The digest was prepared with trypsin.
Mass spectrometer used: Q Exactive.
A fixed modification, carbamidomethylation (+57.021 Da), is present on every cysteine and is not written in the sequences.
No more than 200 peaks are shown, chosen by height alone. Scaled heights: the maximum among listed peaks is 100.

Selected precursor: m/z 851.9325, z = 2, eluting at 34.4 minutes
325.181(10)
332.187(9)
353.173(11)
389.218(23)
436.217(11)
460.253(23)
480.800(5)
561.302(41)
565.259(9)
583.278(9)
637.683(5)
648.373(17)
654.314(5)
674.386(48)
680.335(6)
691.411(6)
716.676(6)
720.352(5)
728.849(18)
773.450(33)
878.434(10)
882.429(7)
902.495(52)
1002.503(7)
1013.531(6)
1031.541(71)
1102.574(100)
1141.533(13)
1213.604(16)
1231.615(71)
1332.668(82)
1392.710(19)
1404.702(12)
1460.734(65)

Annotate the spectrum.
  389.218 y5+
  460.253 y6+
  561.302 y7+
  583.278 b6-H2O+
  654.314 b7-H2O+
  674.386 y8+
  773.450 y9+
  902.495 y10+
  1013.531 y11-H2O+
  1031.541 y11+
  1102.574 y12+
  1213.604 y13-H2O+
  1231.615 y13+
  1332.668 y14+
  1460.734 y16+

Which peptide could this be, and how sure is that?
ELGATEAEEVLTAGGGAK [99%]